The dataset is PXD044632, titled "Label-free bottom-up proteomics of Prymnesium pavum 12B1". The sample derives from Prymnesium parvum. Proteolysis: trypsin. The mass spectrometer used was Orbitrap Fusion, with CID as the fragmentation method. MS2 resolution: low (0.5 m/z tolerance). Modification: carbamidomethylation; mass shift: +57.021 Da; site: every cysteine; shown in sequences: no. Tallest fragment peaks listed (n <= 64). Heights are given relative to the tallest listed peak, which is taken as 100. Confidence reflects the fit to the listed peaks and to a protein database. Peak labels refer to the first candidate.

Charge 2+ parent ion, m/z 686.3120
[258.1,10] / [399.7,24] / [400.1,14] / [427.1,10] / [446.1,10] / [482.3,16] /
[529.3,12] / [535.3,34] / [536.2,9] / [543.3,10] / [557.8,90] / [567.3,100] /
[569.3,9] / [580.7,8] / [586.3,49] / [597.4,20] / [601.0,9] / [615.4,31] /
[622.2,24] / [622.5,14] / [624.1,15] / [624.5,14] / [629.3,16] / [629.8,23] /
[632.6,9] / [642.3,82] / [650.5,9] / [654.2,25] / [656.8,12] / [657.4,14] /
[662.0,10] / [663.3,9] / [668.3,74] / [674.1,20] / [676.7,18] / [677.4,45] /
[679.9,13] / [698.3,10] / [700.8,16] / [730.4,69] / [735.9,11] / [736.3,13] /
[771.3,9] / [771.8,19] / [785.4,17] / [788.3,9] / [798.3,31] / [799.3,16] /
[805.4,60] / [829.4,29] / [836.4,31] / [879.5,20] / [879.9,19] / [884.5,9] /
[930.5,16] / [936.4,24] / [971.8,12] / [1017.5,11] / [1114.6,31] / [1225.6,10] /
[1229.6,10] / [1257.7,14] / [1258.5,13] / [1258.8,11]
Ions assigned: 567.3 y4 | 730.4 y5 | 829.4 y6 | 930.5 y7 | 1017.5 y8 | 1114.6 y9 | 557.8 y9²⁺ | 1229.6 y10 | 615.4 y10²⁺ | 258.1 b3 | 543.3 b6 | 642.3 b7 | 805.4 b8 | 1225.6 b11 | 884.5 b9-H2O | 677.4 p-H2O²⁺
Best candidate: AADPSTVYPCYK (firm)
Modifications: only the fixed ones | Chemical formula: C61H90N14O20S | Calculated mass: 1370.6177 Da | Precursor error: -6.0 ppm | Matched intensity: 42% | Neutral mass: 1370.609 Da | Order taken from the database: P9-Y11